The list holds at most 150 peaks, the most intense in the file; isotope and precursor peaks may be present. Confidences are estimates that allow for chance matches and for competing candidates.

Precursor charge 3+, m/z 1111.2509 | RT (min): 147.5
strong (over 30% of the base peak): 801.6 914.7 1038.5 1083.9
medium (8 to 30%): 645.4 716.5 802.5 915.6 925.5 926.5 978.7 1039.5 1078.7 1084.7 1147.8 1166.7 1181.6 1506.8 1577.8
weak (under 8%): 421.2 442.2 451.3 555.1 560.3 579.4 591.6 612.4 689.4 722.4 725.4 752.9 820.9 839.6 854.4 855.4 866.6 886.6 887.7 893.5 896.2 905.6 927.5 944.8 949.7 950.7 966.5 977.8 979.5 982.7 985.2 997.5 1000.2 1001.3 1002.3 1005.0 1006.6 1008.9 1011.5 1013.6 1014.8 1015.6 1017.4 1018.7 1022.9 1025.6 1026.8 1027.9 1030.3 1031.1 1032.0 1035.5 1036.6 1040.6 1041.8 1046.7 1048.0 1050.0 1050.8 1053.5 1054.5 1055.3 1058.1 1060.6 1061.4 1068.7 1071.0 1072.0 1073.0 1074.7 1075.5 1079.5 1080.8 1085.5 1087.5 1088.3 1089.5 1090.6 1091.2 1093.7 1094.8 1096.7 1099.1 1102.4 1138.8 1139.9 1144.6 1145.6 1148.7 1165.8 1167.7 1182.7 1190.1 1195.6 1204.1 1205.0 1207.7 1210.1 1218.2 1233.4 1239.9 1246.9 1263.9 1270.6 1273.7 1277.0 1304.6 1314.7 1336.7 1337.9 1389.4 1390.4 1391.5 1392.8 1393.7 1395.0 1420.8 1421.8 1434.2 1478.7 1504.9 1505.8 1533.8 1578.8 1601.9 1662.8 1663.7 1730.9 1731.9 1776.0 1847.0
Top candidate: [+42.0106]-AC[+57.0215]PALGLEALQPLQPEPPPEPAFSEAQK[+304.2071] (0.99)
Elemental formula: C144[13C]7H236N34[15N]2O46S; Precursor error: +5.3 ppm; Cleavages seen: 14 of 27; Protein match: LIM and calponin homology domains-containing protein 1 (LIMCH1, Q9UPQ0); Residues: 2-29; Species: Homo sapiens; Order taken from the database: A1-A4, L5-G6, P12-L13, Q14-P15, E16-E20, P21-A22, S24-A26
Ion assignments:
- b4, 442.2
- y1, 451.3
- y2, 579.4
- b6, 612.4
- b7, 725.4
- b15++, 801.6
- b8, 854.4
- b8 M+1, 855.4
- y5, 866.6
- y14++ or b17++, 914.7
- b9, 925.5
- b9 M+1, 926.5
- y15++, 978.7
- y6, 1013.6
- b10, 1038.5
- b10 M+1, 1039.5
- y17++, 1083.9
- y18++, 1147.8
- b11, 1166.7
- b11 M+1, 1167.7
- y8, 1181.6
- y8 M+1, 1182.7

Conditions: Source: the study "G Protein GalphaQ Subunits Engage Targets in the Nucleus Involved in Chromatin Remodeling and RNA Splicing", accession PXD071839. The sample is from Homo sapiens. Recorded for this sample: strain: HEK293A; material: cells; extract: streptavidin pulldown of biotinylated proteins; multiplexed conditions: Galphaq(Q209L)-TurboID, Galphaq(wild type)-TurboID, TurboID-CaaX control. Digestion of the proteins employed trypsin. Instrument: Orbitrap Fusion (fragmentation by CID). Expect fragment mass errors of up to 0.5 m/z.